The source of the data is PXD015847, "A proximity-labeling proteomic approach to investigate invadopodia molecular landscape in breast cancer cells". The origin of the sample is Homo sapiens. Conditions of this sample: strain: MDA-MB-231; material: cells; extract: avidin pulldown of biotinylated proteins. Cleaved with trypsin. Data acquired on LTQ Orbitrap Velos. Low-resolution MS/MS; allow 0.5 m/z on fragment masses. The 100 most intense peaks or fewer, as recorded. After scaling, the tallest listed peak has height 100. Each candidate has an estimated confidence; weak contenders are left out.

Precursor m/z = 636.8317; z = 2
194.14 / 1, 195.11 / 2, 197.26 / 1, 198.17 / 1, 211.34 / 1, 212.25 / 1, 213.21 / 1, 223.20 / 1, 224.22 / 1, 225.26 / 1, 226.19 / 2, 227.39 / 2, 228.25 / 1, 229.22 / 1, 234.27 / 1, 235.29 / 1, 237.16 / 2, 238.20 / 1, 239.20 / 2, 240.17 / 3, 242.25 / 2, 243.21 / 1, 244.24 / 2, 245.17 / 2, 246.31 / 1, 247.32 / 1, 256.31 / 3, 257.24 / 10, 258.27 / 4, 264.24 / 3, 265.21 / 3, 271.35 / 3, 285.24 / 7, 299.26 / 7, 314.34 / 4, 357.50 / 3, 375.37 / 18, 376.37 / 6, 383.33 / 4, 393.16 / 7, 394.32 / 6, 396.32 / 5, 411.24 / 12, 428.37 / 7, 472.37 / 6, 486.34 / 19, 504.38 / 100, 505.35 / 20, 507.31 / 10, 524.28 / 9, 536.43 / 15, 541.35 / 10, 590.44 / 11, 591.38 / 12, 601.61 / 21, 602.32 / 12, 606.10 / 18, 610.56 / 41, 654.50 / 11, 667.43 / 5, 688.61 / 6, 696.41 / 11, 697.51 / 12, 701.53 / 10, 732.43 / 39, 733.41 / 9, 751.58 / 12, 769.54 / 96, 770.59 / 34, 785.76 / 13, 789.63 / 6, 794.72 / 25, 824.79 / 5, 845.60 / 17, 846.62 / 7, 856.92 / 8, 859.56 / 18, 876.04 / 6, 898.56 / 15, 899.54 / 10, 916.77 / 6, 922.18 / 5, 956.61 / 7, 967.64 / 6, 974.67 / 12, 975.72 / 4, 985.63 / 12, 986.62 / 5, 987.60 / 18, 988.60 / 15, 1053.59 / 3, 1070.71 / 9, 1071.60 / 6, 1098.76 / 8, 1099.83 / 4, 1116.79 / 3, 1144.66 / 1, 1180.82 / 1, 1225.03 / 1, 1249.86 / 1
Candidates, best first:
#1 [Formyl]-NREILDESLR (prob. 0.80)
#2 none of these (prob. 0.20)
Observed mass: 1271.649 Da
Peak assignments:
m/z 299.26: b2
m/z 375.37: y3
m/z 376.37: y3+i
m/z 411.24: b3-NH3
m/z 428.37: b3
m/z 486.34: y4-H2O
m/z 504.38: y4
m/z 505.35: y4+i
m/z 524.28: b4-NH3
m/z 541.35: b4
m/z 602.32: y5-NH3
m/z 654.50: b5
m/z 732.43: y6
m/z 733.41: y6+i
m/z 751.58: b6-H2O
m/z 769.54: b6
m/z 770.59: b6+i
m/z 845.60: y7
m/z 846.62: y7+i
m/z 898.56: b7
m/z 899.54: b7+i
m/z 956.61: y8-H2O
m/z 967.64: b8-H2O
m/z 974.67: y8
m/z 975.72: y8+i
m/z 985.63: b8
m/z 986.62: b8+i
m/z 1070.71: a9
m/z 1098.76: b9
m/z 1099.83: b9+i